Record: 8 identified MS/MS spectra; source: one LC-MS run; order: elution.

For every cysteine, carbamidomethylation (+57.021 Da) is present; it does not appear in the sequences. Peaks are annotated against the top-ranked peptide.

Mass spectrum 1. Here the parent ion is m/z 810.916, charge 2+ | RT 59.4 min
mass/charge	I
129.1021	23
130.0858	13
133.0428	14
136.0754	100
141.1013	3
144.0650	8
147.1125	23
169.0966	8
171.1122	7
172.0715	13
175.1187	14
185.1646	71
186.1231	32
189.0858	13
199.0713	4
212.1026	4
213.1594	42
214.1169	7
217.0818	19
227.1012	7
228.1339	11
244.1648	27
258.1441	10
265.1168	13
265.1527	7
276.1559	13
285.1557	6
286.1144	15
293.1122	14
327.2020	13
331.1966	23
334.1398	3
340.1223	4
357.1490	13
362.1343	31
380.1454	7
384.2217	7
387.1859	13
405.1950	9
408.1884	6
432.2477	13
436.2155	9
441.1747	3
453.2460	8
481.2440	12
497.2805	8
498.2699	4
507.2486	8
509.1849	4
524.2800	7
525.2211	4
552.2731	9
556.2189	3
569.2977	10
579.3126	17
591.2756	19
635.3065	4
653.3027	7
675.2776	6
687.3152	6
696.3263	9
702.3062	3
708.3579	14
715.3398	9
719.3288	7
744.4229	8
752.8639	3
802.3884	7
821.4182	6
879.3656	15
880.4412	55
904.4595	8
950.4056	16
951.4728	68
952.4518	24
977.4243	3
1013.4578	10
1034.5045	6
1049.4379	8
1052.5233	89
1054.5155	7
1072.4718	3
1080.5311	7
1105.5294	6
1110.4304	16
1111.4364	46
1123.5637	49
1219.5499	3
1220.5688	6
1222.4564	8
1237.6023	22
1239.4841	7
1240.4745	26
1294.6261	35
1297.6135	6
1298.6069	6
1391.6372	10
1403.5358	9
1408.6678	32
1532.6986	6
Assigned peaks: {"y(1) +K": 147.1125, "y(2) +P": 244.1648, "y(3) +S": 331.1966, "y(4) +T": 432.2477, "y(5) +F": 579.3126, "y(6) +E": 708.3579, "y(8) +AT": 880.4412, "y(9) +A": 951.4728, "y(10) +T": 1052.5233, "y(11) +A": 1123.5637, "y(12) +N": 1237.6023, "y(13) +G": 1294.6261, "y(14) +N": 1408.6678, "b(2) +VL": 213.1594, "b(3) +N": 327.2020, "b(4) +G": 384.2217, "b(5) +N": 498.2699, "b(6) +A": 569.2977, "y(1)-H2O": 129.1021, "y(1)-NH3": 130.0858, "y(10)-H2O": 1034.5045, "y(12)-NH3": 1220.5688, "y(14)-NH3": 1391.6372, "y(14)-NH3++": 696.3263, "y(15)-NH3++": 752.8639, "b(5)-NH3": 481.2440, "b(6)-NH3": 552.2731, "a(2)": 185.1646, "int(NG)": 172.0715, "int(TS)": 189.0858, "int(LN)": 228.1339, "int(LNG)": 285.1557, "int(NGN)": 286.1144, "int(NGNA)": 357.1490}
Matches: {"VLNGNATAATEFTSPK": "high, 99%"}
Mods: none
Elemental formula: C70H113N19O25
Calculated monoisotopic mass: 1619.8155 Da

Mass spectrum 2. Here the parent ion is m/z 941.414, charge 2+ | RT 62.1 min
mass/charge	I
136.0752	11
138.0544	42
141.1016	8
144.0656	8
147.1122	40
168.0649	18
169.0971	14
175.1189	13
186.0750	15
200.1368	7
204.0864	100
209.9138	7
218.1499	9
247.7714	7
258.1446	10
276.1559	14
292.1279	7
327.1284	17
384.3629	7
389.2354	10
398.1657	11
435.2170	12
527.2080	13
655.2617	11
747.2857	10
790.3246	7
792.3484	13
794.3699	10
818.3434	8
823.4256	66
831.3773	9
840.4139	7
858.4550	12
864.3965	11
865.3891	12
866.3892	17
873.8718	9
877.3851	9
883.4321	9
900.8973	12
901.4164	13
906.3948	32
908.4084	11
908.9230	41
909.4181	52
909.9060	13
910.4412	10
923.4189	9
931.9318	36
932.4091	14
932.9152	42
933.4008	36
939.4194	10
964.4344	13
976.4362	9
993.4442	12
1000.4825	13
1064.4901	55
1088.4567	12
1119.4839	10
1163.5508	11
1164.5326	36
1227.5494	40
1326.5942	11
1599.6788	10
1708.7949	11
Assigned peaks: {"y(1) +K": 147.1122, "y(2) +E": 276.1559, "y(3) +L": 389.2354, "y(6) +M[Oxidation]EE": 794.3699, "y(7) +A": 865.3891, "y(8) +Q": 993.4442, "y(9) +A": 1064.4901, "y(10) +Y": 1227.5494, "y(13) +DEQ": 1599.6788, "b(2) +AP": 169.0971, "b(4) +ND": 398.1657, "b(5) +E": 527.2080, "b(6) +Q": 655.2617, "b(7) +Y": 818.3434, "b(10) +AQA": 1088.4567, "y(2)-H2O": 258.1446, "y(8)-NH3": 976.4362, "y(10)-CH4SO": 1163.5508, "a(2)": 141.1016, "parent-H2O++": 932.4091, "parent-NH3++": 932.9152, "int(PND)": 327.1284, "imm. Y": 136.0752}
Matches: {"APNDEQYAQAM[Oxidation]EELEK": "high, 99%"}
Mods: oxidation on M11
Elemental formula: C78H120N20O32S
Calculated monoisotopic mass: 1880.8098 Da

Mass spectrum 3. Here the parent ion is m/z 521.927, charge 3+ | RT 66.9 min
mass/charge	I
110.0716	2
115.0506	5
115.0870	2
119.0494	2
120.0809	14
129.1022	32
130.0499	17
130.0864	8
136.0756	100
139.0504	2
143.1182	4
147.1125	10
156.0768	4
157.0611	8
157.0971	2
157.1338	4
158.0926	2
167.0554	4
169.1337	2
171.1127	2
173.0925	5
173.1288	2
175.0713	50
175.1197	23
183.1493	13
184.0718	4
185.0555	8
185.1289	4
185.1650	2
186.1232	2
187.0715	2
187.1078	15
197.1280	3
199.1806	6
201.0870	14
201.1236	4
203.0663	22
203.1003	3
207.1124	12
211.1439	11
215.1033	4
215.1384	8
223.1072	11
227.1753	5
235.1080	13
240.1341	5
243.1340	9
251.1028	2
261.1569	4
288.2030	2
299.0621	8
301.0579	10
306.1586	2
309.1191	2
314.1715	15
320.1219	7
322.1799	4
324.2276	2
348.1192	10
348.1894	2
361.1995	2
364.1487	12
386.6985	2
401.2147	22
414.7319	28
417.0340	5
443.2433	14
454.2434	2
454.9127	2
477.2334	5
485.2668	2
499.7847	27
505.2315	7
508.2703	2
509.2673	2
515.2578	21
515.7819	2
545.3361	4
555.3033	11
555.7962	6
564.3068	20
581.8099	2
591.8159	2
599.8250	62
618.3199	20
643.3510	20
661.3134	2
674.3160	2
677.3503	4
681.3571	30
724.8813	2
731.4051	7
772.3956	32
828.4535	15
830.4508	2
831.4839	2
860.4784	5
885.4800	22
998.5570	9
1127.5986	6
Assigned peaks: {"y(1) +R": 175.1197, "y(3) +PE": 401.2147, "y(4) +N": 515.2578, "y(5) +K": 643.3510, "y(5)++": 322.1799, "y(6) +E": 772.3956, "y(6)++": 386.6985, "y(7) +L": 885.4800, "y(7)++": 443.2433, "y(8) +L": 998.5570, "y(8)++": 499.7847, "y(9) +E": 1127.5986, "y(9)++": 564.3068, "y(10)++ +A": 599.8250, "y(11)++ +Y": 681.3571, "b(2) +DS": 203.0663, "y(1)-NH3": 158.0926, "y(9)-H2O++": 555.3033, "y(9)-NH3++": 555.7962, "b(2)-H2O": 185.0555, "b(3)-H2O": 348.1192, "a(2)": 175.0713, "int(AE-CO)": 173.0925, "int(LL-CO)": 199.1806, "int(AE)": 201.0870, "int(YA-CO)": 207.1124, "int(EL-CO)": 215.1384, "int(SY-CO)": 223.1072, "int(LL)": 227.1753, "int(YA)": 235.1080, "int(EL)": 243.1340, "int(SY)": 251.1028, "int(AEL)": 314.1715, "int(YAE)": 364.1487, "int(YAEL)": 477.2334, "imm. Y": 136.0756}
Matches: {"DSYAELLEKNPER": "high, 99%"}
Mods: none
Elemental formula: C67H106N18O25
Calculated monoisotopic mass: 1562.7577 Da

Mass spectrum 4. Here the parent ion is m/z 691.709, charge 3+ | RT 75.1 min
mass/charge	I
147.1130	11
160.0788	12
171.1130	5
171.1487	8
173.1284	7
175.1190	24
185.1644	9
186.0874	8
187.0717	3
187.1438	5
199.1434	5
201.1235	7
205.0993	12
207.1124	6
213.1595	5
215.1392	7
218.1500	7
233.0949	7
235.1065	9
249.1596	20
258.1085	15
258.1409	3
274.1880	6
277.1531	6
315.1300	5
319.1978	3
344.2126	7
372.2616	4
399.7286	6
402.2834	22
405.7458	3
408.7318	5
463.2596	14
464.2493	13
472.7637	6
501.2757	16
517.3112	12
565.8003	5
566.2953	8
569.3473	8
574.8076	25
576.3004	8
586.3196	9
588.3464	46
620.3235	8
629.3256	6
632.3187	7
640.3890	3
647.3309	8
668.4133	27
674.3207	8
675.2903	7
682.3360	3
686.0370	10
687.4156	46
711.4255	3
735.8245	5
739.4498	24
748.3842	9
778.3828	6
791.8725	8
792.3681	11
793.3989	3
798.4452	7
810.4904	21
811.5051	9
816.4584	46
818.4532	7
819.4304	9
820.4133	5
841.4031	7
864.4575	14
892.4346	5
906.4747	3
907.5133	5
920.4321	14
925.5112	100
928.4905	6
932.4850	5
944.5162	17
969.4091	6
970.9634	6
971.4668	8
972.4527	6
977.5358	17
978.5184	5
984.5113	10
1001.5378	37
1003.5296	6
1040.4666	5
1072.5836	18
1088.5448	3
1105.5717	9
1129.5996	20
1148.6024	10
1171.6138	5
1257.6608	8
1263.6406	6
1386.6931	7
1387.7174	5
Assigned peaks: {"y(1) +R": 175.1190, "y(2) +V": 274.1880, "y(3) +K": 402.2834, "y(4) +D": 517.3112, "y(5) +A": 588.3464, "y(6) +V": 687.4156, "y(6)++": 344.2126, "y(7) +E": 816.4584, "y(7)++": 408.7318, "y(8) +Q": 944.5162, "y(8)++": 472.7637, "y(9) +G": 1001.5378, "y(9)++": 501.2757, "y(10) +F": 1148.6024, "y(10)++": 574.8076, "y(11) +D": 1263.6406, "y(11)++": 632.3187, "b(2) +VV": 199.1434, "b(5) +RDV": 569.3473, "b(6) +V": 668.4133, "b(7) +A": 739.4498, "b(8) +A": 810.4904, "b(8)++": 405.7458, "b(9) +D": 925.5112, "b(9)++": 463.2596, "b(10) +F": 1072.5836, "b(11) +G": 1129.5996, "b(12) +Q": 1257.6608, "b(12)++": 629.3256, "b(13) +E": 1386.6931, "y(7)-H2O": 798.4452, "y(7)-H2O++": 399.7286, "y(8)-NH3++": 464.2493, "y(9)-NH3": 984.5113, "y(10)-H2O++": 565.8003, "y(10)-NH3++": 566.2953, "y(13)-H2O": 1387.7174, "y(18)-H2O++": 978.5184, "b(9)-H2O": 907.5133, "b(12)-H2O++": 620.3235, "a(2)": 171.1487, "parent-NH3+++": 686.0370, "int(VA)": 171.1130, "int(GQ)": 186.0874, "int(AD)": 187.0717, "int(FG)": 205.0993, "int(QE)": 258.1085, "int(GQE)": 315.1300}
Matches: {"VVRDVVAADFGQEVADKVR": "high, 99%"}
Mods: none
Elemental formula: C90H149N27O29
Calculated monoisotopic mass: 2072.1015 Da

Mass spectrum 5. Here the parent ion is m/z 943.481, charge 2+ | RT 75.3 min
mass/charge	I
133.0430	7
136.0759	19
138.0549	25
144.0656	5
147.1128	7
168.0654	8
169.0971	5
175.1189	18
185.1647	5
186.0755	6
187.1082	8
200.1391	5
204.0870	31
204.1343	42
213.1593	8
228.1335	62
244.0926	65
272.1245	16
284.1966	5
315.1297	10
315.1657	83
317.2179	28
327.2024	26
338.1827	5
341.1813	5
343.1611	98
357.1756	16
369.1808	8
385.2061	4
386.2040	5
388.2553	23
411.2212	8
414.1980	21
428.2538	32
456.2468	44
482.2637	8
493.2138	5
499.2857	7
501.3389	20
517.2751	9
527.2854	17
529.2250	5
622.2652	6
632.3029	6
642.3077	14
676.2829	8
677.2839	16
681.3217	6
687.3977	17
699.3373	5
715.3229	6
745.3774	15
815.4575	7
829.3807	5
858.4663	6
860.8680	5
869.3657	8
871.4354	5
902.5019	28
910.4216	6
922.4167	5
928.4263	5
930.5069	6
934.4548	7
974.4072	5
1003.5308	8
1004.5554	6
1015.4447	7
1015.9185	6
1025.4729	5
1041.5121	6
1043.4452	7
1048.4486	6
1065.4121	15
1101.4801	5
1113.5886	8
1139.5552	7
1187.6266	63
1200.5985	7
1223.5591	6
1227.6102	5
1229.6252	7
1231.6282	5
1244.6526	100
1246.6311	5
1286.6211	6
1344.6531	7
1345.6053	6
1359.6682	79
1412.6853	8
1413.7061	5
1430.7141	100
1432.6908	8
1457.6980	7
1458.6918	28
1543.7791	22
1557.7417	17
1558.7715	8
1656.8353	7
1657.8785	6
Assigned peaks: {"y(1) +K": 147.1128, "y(2) +G": 204.1343, "y(3) +L": 317.2179, "y(4) +A": 388.2553, "y(5) +L": 501.3389, "y(7) +GE": 687.3977, "y(8) +Q": 815.4575, "y(9) +S": 902.5019, "y(10) +T": 1003.5308, "y(12) +PS": 1187.6266, "y(13) +G": 1244.6526, "y(14) +D": 1359.6682, "y(15) +A": 1430.7141, "y(16) +I": 1543.7791, "b(3) +AGD": 244.0926, "b(4) +V": 343.1611, "b(5) +I": 456.2468, "b(6) +A": 527.2854, "b(7) +D": 642.3077, "b(8) +G": 699.3373, "y(2)-NH3": 187.1082, "y(13)-NH3": 1227.6102, "y(15)-H2O": 1412.6853, "y(15)-NH3": 1413.7061, "b(8)-H2O": 681.3217, "a(4)": 315.1657, "a(6)": 499.2857, "int(VI-CO)": 185.1647, "int(VI)": 213.1593, "int(GDV)": 272.1245, "int(VIA)": 284.1966, "int(QGE)": 315.1297, "int(IADG)": 357.1756, "int(GDVI)": 385.2061}
Matches: {"AGDVIADGPSTSQGELALGK": "high, 99%"}
Mods: none
Elemental formula: C79H132N22O31
Calculated monoisotopic mass: 1884.9429 Da

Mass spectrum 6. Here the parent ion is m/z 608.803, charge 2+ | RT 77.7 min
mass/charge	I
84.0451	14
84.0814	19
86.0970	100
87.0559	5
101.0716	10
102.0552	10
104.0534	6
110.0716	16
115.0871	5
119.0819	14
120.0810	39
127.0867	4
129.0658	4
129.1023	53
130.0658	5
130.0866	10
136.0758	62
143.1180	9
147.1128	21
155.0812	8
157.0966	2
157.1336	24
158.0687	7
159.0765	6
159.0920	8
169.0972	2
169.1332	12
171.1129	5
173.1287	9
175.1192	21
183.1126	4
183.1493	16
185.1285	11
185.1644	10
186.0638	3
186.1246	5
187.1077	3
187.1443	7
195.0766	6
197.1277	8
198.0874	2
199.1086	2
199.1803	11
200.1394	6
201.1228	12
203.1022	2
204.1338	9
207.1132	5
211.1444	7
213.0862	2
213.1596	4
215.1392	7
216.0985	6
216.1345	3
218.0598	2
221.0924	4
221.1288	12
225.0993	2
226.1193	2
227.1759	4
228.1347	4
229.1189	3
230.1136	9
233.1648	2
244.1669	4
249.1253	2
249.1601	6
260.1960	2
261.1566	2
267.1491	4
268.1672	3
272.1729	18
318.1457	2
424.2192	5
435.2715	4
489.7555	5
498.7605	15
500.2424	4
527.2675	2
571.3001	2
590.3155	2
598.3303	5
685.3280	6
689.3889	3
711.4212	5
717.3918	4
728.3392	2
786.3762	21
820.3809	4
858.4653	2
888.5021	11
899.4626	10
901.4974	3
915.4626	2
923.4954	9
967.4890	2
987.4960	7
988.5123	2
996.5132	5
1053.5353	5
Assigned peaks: {"y(1) +R": 175.1192, "y(3) +FI": 435.2715, "y(4) +Y": 598.3303, "y(5) +L": 711.4212, "y(7) +EM[Oxidation]": 987.4960, "b(2) +TQ": 230.1136, "y(7)-CH4SO": 923.4954, "b(2)-NH3": 213.0862, "imm. E-H2O": 84.0451, "imm. L/I": 86.0970, "imm. Q": 101.0716, "imm. E": 102.0552, "imm. M": 104.0534, "imm. F": 120.0810, "imm. Y": 136.0758}
Matches: {"TQEM[Oxidation]LYFIR": "high, 99%"}
Mods: oxidation on M4
Elemental formula: C55H85N13O16S
Calculated monoisotopic mass: 1215.5958 Da

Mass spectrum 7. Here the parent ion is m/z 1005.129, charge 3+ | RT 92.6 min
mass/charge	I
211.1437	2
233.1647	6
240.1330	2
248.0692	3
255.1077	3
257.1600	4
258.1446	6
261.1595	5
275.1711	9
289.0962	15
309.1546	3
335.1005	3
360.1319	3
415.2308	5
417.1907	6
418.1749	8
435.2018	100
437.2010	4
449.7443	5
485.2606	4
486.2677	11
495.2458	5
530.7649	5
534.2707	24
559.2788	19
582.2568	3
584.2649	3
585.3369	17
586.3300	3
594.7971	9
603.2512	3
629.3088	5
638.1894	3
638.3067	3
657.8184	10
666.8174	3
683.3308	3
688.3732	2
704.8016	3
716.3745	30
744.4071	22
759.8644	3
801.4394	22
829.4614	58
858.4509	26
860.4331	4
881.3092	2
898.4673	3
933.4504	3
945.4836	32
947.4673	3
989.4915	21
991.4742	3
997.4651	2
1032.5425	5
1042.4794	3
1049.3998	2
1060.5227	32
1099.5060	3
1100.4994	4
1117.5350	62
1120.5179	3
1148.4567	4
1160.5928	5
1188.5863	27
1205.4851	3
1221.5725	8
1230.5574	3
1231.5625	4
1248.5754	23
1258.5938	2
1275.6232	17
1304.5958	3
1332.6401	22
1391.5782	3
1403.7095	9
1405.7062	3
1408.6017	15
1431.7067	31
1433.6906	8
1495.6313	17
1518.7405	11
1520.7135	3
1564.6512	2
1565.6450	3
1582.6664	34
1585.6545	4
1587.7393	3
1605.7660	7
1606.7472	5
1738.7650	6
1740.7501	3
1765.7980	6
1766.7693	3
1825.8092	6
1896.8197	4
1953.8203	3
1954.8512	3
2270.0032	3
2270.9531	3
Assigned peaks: {"y(2) +QK": 275.1711, "y(3) +C": 435.2018, "y(4) +V": 534.2707, "y(6) +PL": 744.4071, "y(7) +G": 801.4394, "y(8) +G": 858.4509, "y(9) +S": 945.4836, "y(12) +MGD": 1248.5754, "y(13) +C": 1408.6017, "y(13)++": 704.8016, "y(14) +S": 1495.6313, "y(15) +S": 1582.6664, "y(17) +GV": 1738.7650, "y(18) +S": 1825.8092, "y(20) +GA": 1953.8203, "b(4)": 486.2677, "b(5) +V": 585.3369, "b(6) +M": 716.3745, "b(7) +I": 829.4614, "b(7)++": 415.2308, "b(8) +C": 989.4915, "b(8)++": 495.2458, "b(9) +A": 1060.5227, "b(9)++": 530.7649, "b(10) +G": 1117.5350, "b(10)++": 559.2788, "b(11) +A": 1188.5863, "b(11)++": 594.7971, "b(12) +S": 1275.6232, "b(12)++": 638.3067, "b(13) +G": 1332.6401, "b(13)++": 666.8174, "b(14) +V": 1431.7067, "b(15) +S": 1518.7405, "b(15)++": 759.8644, "b(16) +S": 1605.7660, "b(17) +C": 1765.7980, "b(18) +M": 1896.8197, "y(2)-H2O": 257.1600, "y(2)-NH3": 258.1446, "y(3)-H2O": 417.1907, "y(3)-NH3": 418.1749, "y(11)-H2O": 1099.5060, "y(11)-NH3": 1100.4994, "y(12)-H2O": 1230.5574, "y(12)-NH3": 1231.5625, "y(13)-NH3": 1391.5782, "y(15)-H2O": 1564.6512, "y(15)-NH3": 1565.6450, "b(12)-NH3": 1258.5938, "b(12)-H2O++": 629.3088, "b(13)-H2O++": 657.8184, "b(16)-H2O": 1587.7393, "a(11)": 1160.5928, "a(14)": 1403.7095, "int(PL)": 211.1437, "int(SC)": 248.0692, "int(CQ)": 289.0962, "int(SSC)": 335.1005, "int(CAGA)": 360.1319}
Matches: {"RITDVMICAGASGVSSCMGDSGGPLVCQK": "high, 99%"}
Mods: only the fixed ones
Elemental formula: C120H205N37O43S5
Calculated monoisotopic mass: 3012.3596 Da

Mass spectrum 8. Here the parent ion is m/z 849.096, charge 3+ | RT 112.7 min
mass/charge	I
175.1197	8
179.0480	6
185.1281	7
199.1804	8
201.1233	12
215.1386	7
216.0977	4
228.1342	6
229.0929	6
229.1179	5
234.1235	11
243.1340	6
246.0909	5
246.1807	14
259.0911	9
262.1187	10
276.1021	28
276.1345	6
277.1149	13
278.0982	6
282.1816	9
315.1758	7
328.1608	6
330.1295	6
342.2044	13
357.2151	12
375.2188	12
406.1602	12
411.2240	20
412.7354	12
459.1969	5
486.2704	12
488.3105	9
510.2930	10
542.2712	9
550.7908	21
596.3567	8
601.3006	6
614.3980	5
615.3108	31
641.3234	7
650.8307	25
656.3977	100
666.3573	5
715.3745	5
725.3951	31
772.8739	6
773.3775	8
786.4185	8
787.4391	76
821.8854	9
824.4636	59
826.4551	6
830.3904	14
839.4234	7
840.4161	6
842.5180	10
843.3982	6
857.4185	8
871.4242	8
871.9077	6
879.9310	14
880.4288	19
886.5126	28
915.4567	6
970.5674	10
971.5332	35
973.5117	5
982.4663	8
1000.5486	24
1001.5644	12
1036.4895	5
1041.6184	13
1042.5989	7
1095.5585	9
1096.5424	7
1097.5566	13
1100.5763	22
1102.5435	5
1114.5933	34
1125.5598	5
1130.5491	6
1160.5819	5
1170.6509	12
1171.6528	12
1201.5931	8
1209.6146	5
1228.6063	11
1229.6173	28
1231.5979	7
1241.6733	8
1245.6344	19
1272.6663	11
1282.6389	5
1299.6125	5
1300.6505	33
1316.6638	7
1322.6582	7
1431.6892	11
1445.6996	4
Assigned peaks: {"y(2) +VK": 246.1807, "y(3) +E": 375.2188, "y(4) +L": 488.3105, "y(6) +PA": 656.3977, "y(7) +M": 787.4391, "y(8) +V": 886.5126, "y(9) +N": 1000.5486, "y(10) +N": 1114.5933, "y(11) +M": 1245.6344, "y(12) +A": 1316.6638, "y(13) +E": 1445.6996, "b(3) +TGR": 315.1758, "b(6) +PAL": 596.3567, "b(7) +E": 725.3951, "b(8) +V": 824.4636, "b(8)++": 412.7354, "b(9) +F": 971.5332, "b(9)++": 486.2704, "b(10) +E": 1100.5763, "b(10)++": 550.7908, "b(11) +E": 1229.6173, "b(11)++": 615.3108, "b(12) +A": 1300.6505, "b(12)++": 650.8307, "b(13) +M": 1431.6892, "b(14)++ +N": 773.3775, "b(15)++ +N": 830.3904, "b(16)++ +V": 879.9310, "y(3)-H2O": 357.2151, "y(10)-NH3": 1097.5566, "y(11)-NH3": 1228.6063, "b(10)-NH3++": 542.2712, "b(12)-H2O": 1282.6389, "b(15)-NH3++": 821.8854, "b(16)-NH3++": 871.4242, "a(12)": 1272.6663, "int(AL)": 185.1281, "int(EV-CO)": 201.1233, "int(LE-CO)": 215.1386, "int(NN)": 229.0929, "int(EV)": 229.1179, "int(LE)": 243.1340, "int(MN)": 246.0909, "int(EE)": 259.0911, "int(PAL)": 282.1816, "int(NNV)": 328.1608, "int(EEA)": 330.1295, "int(LEV)": 342.2044, "int(FEE)": 406.1602, "int(PALE)": 411.2240, "int(PALEV)": 510.2930, "b(16)++ isotope": 880.4288}
Matches: {"TGRPALEVFEEAMNNVMPALEVK": "high, 99%"}
Mods: none
Elemental formula: C111H181N29O35S2
Calculated monoisotopic mass: 2544.2716 Da

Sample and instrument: The peptides result from digestion with trypsin.